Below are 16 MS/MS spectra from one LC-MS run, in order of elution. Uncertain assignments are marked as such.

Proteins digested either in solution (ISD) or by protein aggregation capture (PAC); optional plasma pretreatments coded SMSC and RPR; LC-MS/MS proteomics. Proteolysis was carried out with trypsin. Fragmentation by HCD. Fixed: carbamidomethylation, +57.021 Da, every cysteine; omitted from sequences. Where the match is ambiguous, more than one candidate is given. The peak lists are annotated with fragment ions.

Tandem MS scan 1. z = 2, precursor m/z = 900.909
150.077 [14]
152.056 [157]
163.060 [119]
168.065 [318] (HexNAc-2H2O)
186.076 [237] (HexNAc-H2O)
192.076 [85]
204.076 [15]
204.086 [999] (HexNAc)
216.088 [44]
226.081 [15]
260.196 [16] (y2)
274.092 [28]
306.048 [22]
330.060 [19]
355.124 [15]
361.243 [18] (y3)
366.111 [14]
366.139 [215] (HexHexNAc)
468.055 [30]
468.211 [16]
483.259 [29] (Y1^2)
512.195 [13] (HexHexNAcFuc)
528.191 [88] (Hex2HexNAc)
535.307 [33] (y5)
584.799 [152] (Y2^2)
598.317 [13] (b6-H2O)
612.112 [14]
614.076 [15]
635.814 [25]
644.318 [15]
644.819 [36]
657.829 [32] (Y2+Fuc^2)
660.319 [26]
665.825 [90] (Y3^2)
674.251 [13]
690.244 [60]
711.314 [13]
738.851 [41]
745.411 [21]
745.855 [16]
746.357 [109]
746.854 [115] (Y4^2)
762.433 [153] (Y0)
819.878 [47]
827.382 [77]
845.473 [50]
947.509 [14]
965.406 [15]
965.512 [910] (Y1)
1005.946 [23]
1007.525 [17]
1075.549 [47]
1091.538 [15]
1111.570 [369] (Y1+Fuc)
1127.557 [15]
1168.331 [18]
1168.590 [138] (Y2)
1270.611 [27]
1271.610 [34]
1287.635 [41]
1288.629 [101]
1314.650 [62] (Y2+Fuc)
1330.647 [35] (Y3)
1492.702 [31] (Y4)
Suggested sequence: LN[+1038.3751]SSTIK (90%)
Calculated monoisotopic mass: 1799.8034 Da

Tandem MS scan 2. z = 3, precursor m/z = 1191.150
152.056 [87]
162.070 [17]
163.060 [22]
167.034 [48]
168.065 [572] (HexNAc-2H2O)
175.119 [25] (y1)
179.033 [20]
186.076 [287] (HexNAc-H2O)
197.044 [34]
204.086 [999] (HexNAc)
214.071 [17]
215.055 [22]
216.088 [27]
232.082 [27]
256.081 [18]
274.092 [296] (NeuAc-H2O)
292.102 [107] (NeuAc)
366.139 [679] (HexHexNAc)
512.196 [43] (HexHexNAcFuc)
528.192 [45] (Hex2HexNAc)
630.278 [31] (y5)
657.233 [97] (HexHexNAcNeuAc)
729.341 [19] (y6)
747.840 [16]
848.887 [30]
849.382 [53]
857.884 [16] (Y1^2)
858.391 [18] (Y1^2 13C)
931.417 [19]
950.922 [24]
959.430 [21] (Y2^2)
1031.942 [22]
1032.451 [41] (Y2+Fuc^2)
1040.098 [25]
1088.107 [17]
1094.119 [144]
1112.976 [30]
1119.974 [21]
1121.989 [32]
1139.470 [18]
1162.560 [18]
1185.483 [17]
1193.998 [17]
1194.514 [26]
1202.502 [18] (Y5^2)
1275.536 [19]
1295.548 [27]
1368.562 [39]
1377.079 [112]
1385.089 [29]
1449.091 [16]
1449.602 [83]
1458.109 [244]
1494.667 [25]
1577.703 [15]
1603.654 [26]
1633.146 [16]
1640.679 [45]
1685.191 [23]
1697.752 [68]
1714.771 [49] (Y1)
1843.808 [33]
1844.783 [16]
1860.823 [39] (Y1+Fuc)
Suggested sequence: QPGEN[+2059.7349]GSIVTCGHR (90%)
Calculated monoisotopic mass: 3570.4296 Da

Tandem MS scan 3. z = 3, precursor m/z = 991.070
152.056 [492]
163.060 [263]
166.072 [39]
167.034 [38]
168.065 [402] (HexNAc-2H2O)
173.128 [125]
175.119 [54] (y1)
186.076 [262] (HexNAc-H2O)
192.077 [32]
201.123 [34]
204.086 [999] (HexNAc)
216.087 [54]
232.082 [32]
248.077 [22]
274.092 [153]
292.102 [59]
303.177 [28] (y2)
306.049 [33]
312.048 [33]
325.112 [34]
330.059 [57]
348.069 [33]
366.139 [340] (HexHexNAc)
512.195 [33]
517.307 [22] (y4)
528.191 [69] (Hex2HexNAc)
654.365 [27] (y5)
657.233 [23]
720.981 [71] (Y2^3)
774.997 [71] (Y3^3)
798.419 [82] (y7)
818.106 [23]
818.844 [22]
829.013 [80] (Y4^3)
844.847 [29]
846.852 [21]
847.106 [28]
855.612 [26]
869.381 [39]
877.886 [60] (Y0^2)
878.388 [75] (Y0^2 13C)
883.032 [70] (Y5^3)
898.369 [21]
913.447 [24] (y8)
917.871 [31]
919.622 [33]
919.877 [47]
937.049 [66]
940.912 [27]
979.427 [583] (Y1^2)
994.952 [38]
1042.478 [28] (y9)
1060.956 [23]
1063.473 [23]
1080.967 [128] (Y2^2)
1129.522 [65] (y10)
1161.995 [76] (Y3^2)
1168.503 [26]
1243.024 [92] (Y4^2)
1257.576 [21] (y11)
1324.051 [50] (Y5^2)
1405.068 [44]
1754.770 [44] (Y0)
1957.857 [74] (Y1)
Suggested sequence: GYYNQSEDGSHTLQR carrying about 1216 Da of N-glycan of unsettled composition (90%)

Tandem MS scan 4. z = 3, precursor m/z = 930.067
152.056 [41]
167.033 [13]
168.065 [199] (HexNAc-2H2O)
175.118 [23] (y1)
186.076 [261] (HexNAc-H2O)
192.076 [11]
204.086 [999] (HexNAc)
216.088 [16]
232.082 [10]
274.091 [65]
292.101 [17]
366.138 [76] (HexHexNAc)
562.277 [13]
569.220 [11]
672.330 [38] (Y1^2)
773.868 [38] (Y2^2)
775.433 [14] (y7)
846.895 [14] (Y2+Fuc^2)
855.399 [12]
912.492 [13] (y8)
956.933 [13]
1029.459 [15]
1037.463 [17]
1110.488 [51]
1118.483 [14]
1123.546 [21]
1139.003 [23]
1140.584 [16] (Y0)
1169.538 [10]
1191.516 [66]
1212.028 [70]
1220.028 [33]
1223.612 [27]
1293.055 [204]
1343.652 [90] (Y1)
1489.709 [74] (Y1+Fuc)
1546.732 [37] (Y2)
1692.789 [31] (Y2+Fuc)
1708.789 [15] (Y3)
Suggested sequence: NNHTASILDR, glycosylated (about 1648 Da of glycan, composition uncertain) (90%)

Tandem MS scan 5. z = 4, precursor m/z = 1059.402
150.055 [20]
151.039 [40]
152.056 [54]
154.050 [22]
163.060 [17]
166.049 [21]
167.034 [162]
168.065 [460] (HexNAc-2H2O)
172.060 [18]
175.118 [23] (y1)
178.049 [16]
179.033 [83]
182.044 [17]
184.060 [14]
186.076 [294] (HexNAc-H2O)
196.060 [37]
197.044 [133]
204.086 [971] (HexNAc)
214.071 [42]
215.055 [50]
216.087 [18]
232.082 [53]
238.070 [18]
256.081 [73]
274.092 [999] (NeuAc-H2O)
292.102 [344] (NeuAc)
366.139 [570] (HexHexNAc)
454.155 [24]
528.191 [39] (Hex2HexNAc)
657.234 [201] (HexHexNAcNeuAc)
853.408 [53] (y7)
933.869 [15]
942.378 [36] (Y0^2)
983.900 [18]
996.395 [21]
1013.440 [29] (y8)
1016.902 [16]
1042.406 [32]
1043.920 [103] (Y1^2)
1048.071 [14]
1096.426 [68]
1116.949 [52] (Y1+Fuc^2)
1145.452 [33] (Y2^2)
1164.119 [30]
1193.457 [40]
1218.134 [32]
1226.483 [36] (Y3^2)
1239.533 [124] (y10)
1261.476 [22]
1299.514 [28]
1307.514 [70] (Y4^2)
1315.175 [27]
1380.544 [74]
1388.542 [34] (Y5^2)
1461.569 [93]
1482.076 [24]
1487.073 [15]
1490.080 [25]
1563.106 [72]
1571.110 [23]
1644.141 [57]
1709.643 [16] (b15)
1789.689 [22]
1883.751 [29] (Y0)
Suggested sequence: GPN[+2350.8304]CSEPECPGNCHLR (90%)
Calculated monoisotopic mass: 4233.5812 Da

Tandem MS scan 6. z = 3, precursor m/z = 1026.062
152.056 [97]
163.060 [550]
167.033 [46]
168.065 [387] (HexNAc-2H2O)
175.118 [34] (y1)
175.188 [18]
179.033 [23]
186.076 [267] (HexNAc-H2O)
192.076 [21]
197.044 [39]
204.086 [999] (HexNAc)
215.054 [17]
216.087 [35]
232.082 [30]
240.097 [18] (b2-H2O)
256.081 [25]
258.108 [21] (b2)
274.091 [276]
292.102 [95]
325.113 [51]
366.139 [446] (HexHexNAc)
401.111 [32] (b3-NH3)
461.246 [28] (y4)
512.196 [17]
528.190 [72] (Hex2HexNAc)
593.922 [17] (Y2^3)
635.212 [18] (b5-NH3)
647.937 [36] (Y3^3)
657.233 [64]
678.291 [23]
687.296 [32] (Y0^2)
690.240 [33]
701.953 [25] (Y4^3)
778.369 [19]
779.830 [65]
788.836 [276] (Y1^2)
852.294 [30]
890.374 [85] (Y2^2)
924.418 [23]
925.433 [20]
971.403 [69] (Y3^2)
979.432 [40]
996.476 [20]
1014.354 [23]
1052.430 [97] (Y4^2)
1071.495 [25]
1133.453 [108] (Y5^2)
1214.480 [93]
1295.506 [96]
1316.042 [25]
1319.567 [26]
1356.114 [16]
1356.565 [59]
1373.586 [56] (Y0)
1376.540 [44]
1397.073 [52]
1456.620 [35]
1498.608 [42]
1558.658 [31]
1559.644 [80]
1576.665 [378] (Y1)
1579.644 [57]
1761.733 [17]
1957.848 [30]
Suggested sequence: QECYAFNGTQR plus an N-glycan near 1703 Da; its composition is open (90%)

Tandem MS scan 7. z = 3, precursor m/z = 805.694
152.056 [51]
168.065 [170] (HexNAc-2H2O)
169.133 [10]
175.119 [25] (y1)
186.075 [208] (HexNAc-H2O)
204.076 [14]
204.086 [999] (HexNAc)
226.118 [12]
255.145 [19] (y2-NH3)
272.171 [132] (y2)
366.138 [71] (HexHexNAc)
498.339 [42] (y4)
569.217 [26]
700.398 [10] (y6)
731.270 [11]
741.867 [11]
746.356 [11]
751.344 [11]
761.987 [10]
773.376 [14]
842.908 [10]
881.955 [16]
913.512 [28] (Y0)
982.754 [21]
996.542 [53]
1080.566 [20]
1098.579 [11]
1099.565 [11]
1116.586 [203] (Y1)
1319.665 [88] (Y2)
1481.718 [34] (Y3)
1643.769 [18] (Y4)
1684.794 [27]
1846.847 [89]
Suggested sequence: N[+1501.5553]VSDIIPR (90%)
Calculated monoisotopic mass: 2414.0582 Da

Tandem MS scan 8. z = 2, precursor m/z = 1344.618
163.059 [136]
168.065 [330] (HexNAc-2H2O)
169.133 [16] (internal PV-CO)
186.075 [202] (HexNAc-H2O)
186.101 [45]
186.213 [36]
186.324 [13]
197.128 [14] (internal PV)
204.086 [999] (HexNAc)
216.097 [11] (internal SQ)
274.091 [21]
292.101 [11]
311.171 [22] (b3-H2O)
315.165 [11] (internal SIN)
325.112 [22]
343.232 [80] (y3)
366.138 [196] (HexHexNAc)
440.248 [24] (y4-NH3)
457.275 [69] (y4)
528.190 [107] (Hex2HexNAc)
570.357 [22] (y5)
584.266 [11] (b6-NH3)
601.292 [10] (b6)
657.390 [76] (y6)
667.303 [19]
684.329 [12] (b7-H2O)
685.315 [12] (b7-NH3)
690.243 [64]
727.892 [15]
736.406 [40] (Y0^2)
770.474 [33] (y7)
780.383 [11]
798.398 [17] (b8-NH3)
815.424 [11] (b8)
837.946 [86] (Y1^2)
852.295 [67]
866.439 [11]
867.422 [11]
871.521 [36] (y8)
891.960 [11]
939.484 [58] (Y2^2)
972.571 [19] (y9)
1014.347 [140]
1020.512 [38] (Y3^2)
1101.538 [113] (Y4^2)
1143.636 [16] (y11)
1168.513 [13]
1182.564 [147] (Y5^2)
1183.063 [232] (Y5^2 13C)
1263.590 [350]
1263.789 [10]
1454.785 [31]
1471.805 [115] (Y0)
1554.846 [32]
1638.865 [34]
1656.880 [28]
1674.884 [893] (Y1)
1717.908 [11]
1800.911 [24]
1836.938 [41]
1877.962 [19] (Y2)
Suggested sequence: LSQGNTTLSINPVK, glycosylated (about 1216 Da of glycan, composition uncertain) (90%)

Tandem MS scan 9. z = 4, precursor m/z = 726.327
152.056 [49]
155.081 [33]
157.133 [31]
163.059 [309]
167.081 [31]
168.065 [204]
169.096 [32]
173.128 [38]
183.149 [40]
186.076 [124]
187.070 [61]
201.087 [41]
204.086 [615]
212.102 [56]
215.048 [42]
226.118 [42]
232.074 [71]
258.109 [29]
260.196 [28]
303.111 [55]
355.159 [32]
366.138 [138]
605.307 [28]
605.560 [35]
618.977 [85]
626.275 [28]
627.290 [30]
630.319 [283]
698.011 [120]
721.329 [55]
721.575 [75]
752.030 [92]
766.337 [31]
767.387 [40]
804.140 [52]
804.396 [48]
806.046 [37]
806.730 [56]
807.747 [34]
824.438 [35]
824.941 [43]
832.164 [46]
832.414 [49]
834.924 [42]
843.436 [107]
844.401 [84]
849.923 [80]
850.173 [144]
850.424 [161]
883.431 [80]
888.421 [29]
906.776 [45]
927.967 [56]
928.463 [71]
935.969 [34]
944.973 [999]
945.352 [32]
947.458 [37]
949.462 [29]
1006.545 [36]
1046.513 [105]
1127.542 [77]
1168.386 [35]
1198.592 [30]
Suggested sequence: unknown

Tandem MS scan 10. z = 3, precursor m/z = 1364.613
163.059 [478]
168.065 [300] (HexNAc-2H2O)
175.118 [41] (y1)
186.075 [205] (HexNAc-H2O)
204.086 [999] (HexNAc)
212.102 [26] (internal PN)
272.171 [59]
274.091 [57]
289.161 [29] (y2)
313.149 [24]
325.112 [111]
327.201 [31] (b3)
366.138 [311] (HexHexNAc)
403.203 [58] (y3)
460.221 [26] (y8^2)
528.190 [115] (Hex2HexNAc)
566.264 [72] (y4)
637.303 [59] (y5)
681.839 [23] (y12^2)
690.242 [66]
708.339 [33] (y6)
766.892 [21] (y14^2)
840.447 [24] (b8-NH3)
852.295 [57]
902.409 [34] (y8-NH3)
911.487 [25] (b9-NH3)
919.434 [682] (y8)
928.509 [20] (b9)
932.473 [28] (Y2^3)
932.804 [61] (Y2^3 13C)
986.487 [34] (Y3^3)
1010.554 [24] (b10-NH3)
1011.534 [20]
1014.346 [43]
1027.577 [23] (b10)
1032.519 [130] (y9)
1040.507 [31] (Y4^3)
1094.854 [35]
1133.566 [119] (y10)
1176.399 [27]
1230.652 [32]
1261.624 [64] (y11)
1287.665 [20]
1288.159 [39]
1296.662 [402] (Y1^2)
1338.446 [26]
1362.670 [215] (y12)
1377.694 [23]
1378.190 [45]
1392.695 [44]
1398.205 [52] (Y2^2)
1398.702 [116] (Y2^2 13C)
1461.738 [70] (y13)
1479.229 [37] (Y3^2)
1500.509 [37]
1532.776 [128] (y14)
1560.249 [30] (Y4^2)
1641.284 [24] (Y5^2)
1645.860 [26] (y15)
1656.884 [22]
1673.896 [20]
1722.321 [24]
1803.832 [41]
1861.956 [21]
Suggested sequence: VNLTTNTIAVTQTLPNAAYNNR plus an N-glycan near 1703 Da; its composition is open (90%)

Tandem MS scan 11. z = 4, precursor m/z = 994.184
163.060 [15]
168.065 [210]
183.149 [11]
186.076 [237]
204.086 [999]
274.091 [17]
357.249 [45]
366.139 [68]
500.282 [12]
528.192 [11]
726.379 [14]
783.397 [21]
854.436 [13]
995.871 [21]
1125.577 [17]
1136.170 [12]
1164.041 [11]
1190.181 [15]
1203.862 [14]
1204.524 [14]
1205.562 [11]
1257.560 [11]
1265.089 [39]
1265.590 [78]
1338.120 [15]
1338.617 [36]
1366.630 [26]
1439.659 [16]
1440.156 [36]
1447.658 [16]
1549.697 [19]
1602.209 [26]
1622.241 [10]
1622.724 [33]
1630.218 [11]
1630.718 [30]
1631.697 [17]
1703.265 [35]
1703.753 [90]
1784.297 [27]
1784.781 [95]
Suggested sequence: none found

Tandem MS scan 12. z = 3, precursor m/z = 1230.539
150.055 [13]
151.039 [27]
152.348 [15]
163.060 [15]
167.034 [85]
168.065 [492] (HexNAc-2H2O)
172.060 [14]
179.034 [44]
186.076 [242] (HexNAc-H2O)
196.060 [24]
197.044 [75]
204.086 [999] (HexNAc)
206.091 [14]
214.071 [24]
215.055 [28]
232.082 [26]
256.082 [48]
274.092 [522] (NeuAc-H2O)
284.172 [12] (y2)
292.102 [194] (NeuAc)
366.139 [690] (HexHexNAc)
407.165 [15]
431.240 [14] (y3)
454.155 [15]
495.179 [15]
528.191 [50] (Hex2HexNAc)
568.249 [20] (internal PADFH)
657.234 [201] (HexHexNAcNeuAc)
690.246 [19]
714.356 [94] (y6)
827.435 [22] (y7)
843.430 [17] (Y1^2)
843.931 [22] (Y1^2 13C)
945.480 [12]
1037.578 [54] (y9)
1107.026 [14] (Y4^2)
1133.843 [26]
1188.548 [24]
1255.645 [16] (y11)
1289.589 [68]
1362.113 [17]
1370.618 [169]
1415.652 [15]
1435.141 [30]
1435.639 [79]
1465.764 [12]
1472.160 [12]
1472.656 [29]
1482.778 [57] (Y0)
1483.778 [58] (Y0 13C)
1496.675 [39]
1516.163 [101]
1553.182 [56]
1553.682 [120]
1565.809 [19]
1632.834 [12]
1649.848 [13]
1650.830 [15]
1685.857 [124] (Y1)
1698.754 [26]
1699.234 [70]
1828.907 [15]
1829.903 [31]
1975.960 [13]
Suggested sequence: NLSMPLLPADFHK with an N-glycan of about 2206 Da, composition not settled, taking the precursor as the M+1 isotope peak (90%)

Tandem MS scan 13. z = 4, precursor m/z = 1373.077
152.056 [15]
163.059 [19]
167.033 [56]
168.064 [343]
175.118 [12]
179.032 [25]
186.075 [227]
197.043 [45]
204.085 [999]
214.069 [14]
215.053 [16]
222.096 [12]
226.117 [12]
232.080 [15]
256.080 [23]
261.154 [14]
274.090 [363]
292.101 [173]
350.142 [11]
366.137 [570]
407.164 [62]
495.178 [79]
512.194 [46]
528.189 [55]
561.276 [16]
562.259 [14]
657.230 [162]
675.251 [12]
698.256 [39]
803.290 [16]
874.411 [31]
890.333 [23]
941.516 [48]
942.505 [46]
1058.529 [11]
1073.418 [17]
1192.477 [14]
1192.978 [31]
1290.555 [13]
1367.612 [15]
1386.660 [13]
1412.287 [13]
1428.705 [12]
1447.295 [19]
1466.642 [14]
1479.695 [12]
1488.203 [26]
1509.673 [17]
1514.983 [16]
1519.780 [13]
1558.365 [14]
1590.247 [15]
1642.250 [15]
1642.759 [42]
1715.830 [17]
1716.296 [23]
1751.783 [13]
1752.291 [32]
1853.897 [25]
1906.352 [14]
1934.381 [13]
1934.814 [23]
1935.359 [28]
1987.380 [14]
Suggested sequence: no reliable match

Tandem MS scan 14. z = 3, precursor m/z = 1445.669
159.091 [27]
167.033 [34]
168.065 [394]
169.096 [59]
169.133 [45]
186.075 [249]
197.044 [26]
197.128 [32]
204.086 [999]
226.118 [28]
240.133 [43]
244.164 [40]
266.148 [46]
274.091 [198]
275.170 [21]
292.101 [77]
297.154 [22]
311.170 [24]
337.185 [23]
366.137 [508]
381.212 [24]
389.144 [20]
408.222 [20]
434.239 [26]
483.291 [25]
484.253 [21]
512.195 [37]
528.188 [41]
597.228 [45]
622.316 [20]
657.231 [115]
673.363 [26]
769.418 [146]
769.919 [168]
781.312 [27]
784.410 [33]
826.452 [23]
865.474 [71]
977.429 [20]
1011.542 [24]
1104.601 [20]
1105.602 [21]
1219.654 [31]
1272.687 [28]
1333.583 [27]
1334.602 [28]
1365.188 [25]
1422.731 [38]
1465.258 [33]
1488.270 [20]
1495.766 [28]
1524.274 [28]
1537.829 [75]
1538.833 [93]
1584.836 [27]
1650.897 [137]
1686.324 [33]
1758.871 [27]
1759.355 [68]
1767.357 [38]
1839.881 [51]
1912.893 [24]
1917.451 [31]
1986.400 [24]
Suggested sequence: no reliable match

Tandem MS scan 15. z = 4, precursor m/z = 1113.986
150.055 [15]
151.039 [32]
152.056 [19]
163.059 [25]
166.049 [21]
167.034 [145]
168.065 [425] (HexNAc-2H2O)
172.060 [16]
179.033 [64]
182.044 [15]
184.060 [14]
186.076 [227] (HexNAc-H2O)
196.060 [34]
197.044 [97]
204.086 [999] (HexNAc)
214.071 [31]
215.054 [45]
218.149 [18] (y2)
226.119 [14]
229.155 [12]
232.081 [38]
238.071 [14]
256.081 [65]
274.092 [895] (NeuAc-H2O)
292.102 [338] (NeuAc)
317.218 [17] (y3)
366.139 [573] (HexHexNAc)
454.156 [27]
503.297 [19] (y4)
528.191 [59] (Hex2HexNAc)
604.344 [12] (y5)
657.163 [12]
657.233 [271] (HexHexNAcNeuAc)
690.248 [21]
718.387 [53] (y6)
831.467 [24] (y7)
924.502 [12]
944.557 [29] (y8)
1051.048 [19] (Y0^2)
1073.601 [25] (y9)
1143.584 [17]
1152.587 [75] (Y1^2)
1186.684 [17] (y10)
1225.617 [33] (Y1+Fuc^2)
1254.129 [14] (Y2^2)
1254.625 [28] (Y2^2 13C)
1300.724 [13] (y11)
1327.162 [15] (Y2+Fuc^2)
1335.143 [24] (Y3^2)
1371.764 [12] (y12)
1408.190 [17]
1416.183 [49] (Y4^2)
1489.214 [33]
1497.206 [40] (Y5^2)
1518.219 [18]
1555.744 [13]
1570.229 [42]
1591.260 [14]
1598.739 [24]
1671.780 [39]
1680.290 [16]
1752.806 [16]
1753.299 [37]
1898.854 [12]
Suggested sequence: VLSN[+2350.8304]NSDANLELINTWVAK isolated at M+1 (90%)
Calculated monoisotopic mass: 4450.9155 Da

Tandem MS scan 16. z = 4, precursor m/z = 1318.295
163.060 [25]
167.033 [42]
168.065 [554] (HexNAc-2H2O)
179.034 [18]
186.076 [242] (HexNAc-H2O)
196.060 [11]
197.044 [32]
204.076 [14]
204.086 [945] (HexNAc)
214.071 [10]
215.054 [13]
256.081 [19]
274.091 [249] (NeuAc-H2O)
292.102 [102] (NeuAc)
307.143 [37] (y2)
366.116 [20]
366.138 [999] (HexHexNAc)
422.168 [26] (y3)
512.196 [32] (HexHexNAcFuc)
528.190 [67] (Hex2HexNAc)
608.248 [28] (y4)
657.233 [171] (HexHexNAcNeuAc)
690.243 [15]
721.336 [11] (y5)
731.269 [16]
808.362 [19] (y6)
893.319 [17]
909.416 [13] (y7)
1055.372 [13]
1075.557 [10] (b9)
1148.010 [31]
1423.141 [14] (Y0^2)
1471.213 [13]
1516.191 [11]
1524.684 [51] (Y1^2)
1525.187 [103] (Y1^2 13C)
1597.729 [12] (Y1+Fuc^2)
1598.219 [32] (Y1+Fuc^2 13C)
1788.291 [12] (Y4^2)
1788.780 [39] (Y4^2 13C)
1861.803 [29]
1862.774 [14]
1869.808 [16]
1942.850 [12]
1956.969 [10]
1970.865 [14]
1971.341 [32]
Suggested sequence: IQATNTWLFLSSCNGN[+2424.8671]ETSLWDCK (90%)
Calculated monoisotopic mass: 5269.1519 Da